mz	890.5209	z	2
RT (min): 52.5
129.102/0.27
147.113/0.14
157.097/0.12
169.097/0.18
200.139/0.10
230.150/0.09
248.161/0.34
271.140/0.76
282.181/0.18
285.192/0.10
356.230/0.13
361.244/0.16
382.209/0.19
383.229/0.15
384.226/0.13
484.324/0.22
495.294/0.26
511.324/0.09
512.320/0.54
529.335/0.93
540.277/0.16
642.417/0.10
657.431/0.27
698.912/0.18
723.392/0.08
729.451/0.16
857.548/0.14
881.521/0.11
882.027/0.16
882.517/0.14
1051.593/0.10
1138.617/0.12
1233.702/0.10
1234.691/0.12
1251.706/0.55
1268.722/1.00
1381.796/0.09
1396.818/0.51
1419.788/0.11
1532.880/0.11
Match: KGVNLPNTNISLPALTK
Posterior probability: 99%
Could also be: none
PTMs: none
Monoisotopic mass: 1779.0254 Da
Precursor mass error: +1.0 ppm
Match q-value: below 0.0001
Observed mass: 1779.027 Da
Residues whose order the peaks leave open: K1-V3, P6-I10, P13-A14
Peak labels: 129.102 [y1-H2O], 147.113 [y1], 157.097 [internal GV], 169.097 [b2-NH3], 230.150 [y2-H2O], 248.161 [y2], 271.140 [internal GVN], 282.181 [internal LPA], 285.192 [b3], 361.244 [y3], 382.209 [b4-NH3], 383.229 [internal PALT], 384.226 [internal GVNL], 484.324 [a5], 495.294 [b5-NH3], 511.324 [y5-H2O], 512.320 [b5], 529.335 [y5], 540.277 [internal PNTNI], 642.417 [y6], 729.451 [y7], 881.521 [p-H2O++], 882.027 [p-H2O++ iso1], 1051.593 [b10], 1138.617 [b11], 1233.702 [b12-H2O], 1234.691 [b12-NH3], 1251.706 [b12], 1268.722 [y12], 1381.796 [y13], 1419.788 [b14], 1532.880 [b15]

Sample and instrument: This one is from Maribacter sp. MAR_2009_72. The digestion used trypsin. The fragmentation method was HCD, and the measurements were made on Q Exactive HF.